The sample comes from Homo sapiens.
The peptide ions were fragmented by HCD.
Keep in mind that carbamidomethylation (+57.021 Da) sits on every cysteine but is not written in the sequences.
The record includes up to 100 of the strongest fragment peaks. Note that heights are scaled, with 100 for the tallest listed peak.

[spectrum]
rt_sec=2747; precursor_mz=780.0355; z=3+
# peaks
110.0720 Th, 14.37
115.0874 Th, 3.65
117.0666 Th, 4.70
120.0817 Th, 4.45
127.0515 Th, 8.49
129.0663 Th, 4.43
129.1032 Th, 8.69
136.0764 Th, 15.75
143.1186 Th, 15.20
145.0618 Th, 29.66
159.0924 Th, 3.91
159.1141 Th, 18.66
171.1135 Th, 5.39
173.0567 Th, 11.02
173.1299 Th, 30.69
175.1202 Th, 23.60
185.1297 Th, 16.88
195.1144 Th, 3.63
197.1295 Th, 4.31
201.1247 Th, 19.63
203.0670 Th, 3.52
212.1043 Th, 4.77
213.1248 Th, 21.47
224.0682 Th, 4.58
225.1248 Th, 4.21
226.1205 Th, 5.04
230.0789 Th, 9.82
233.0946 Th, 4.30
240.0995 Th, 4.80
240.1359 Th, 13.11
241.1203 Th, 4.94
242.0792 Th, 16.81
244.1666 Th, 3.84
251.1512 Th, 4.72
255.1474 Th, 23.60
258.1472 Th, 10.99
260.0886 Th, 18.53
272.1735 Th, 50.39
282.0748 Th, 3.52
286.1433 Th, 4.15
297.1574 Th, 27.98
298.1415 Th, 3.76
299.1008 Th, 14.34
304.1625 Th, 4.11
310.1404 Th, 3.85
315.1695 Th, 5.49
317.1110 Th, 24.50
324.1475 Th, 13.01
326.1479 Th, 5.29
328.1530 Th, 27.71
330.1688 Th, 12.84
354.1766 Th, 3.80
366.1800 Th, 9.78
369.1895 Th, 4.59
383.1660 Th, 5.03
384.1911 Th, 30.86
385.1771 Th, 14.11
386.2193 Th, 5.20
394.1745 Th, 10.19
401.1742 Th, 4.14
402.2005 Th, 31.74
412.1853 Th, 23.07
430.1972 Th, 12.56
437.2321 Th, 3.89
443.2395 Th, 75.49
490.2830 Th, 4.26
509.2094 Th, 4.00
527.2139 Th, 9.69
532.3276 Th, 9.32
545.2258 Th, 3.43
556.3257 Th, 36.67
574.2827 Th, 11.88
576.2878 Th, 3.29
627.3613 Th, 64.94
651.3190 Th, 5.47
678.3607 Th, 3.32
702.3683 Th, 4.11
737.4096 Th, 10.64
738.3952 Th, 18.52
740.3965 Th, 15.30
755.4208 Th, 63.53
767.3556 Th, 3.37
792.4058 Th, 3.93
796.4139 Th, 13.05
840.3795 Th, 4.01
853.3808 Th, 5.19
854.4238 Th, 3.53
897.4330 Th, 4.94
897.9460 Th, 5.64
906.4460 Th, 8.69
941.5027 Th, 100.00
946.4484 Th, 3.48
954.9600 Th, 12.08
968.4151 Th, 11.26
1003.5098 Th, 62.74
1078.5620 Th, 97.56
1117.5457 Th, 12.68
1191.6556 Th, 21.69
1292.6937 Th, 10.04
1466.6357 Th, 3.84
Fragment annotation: 110.0720 = imm. H | 117.0666 = a2 | 127.0515 = b2-H2O | 143.1186 = GL-CO internal | 145.0618 = b2 | 159.0924 = imm. W | 171.1135 = GL internal | 173.0567 = GD internal | 175.1202 = y1 | 185.1297 = AI internal | 203.0670 = DS internal | 212.1043 = NP internal | 230.0789 = GDG internal | 242.0792 = b3-H2O | 251.1512 = LH internal | 255.1474 = y2-NH3 | 260.0886 = b3 | 272.1735 = y2 | 286.1433 = DGL internal | 299.1008 = b4-H2O | 317.1110 = b4 | 324.1475 = HW internal | 369.1895 = y3-NH3 | 386.2193 = y3 | 402.2005 = a5 | 412.1853 = b5-H2O | 430.1972 = b5 | 437.2321 = LHW internal | 443.2395 = y4 | 527.2139 = b6-H2O | 545.2258 = b6 | 556.3257 = y5 | 627.3613 = y6 | 702.3683 = y12-NH3 2+ | 738.3952 = y7-NH3 | 755.4208 = y7 | 796.4139 = y14 2+ | 941.5027 = y8 | 946.4484 = y17-NH3 2+ | 954.9600 = y17 2+ | 1078.5620 = y9 | 1191.6556 = y10 | 1292.6937 = y11
Putative peptide: SGDGLDSDGNQTLHWQAIGNPR, 99%
PTMs: none
Chemical formula: C97H148N32O36
Monoisotopic mass: 2337.0734 Da
Explained intensity: 63%
From protein: Somatomedin-B and thrombospondin type-1 domain-containing protein (SBSPON, Q8IVN8)
Position in protein: 218-239